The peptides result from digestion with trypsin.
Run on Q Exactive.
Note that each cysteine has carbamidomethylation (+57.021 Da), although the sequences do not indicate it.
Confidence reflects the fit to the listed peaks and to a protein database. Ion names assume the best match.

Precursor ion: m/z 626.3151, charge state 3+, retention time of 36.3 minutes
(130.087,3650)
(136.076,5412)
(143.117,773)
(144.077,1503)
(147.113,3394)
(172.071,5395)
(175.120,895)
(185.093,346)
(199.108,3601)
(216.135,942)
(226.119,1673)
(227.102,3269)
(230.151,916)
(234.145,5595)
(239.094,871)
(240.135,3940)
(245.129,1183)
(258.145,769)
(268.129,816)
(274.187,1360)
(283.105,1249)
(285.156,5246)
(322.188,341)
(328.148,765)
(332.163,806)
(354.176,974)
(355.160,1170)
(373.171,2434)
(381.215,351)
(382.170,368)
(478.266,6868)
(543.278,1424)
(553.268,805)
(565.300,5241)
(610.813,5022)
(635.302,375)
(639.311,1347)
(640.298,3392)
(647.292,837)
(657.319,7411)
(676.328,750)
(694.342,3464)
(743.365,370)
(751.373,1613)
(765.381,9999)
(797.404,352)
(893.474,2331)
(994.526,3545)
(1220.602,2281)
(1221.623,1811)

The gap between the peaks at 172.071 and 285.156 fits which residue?
Subtraction gives 113.085, which matches the residue mass of leucine or isoleucine (L/I) (113.084).

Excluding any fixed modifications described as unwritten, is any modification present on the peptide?
The answer is no.

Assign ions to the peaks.
147.11 y1 +K, 234.15 y2 +S, 381.22 y3 +F, 478.27 y4 +P, 565.30 y5 +S, 694.34 y6 +E, 765.38 y7 +A, 893.47 y8 +K, 994.53 y9 +T, 610.81 y11^2 +PE, 172.07 b2 +NG, 285.16 b3 +L, 657.32 b6 +EKD, 130.09 y1-17, 216.14 y2-18, 676.33 y6-18, 268.13 b3-17, 639.31 b6-18, 640.30 b6-17, 144.08 a2, 185.09 internal SP, 199.11 internal PE-28, 227.10 internal PE, 230.15 internal TK, 240.14 internal EK-18, 245.13 internal PF, 258.15 internal EK, 332.16 internal SPF, 355.16 internal EKD-18, 373.17 internal EKD

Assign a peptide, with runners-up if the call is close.
NGLEKDPETKAESPFSK
Confidence: 99%
Could also be: nothing close